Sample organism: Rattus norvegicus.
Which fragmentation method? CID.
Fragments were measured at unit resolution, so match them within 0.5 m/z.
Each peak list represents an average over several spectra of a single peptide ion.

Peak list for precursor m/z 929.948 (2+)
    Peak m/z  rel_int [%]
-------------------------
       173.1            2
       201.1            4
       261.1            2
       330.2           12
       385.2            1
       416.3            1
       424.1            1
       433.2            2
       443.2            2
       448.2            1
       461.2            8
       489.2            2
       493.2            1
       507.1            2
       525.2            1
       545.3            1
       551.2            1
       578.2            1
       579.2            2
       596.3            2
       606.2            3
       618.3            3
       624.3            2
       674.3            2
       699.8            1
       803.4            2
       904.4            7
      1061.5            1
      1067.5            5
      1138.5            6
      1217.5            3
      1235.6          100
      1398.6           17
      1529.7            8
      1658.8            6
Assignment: TVEMYPAYTEEELKR, probability 0.99
Chemical formula: C82H127N19O28S
Matched intensity: 91%
Bonds covered: 11 of 14
Protein match: Nucleobindin-1 (Nucb1, Q63083)
Annotated peaks:
y10: 1235.6
y11: 1398.6
b3: 330.2
b4: 461.2
y12: 1529.7
y7: 904.4
y13: 1658.8
y9: 1138.5
y8: 1067.5
b2: 201.1
b5-H2O: 606.2
y10-H2O: 1217.5
y10²⁺: 618.3
a5: 596.3
b4-H2O: 443.2
y5: 674.3
b5: 624.3
y6: 803.4
a2: 173.1
y4: 545.3
y3: 416.3